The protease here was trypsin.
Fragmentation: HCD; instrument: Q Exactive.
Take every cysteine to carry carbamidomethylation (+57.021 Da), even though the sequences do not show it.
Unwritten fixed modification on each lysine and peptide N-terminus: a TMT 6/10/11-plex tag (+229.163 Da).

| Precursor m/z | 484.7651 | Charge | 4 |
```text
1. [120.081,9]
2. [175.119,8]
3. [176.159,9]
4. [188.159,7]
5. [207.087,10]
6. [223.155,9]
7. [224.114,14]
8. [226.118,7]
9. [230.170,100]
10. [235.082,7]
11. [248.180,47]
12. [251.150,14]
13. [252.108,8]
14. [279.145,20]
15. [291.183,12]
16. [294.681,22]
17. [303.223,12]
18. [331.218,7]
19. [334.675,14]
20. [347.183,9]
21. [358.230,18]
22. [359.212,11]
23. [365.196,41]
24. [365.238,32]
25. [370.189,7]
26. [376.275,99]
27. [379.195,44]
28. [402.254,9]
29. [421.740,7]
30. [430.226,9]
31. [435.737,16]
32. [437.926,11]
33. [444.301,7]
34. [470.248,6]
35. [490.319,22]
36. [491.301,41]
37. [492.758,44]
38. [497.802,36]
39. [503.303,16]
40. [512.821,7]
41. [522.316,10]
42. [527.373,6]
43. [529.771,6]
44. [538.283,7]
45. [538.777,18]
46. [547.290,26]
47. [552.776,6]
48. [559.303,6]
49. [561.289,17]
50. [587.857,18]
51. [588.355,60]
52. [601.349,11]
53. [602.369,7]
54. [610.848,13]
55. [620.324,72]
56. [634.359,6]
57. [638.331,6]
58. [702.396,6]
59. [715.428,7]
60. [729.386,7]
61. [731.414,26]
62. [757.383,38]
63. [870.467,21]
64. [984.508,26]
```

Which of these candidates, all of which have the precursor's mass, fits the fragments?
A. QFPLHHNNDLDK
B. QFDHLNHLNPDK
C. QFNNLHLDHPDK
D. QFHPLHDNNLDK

Candidate B. Matched b and y ions: 4 for A, 14 for B, 5 for C and 3 for D.

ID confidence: 99%
Fragment matches: 120.081: immonium F | 223.155: internal HL-CO | 224.114: internal NH-CO | 230.170: tag ion | 251.150: internal HL | 252.108: internal NH | 294.681: y3++ | 358.230: b1+ | 370.189: b4-H2O++ | 376.275: y1+ | 379.195: b4++ | 435.737: b5++ | 491.301: y2+ | 492.758: b6++ | 552.776: b7-NH3++ | 561.289: b7++ | 588.355: y3+ | 620.324: b3+ | 702.396: y4+ | 729.386: a4+ | 757.383: b4+ | 870.467: b5+ | 984.508: b6+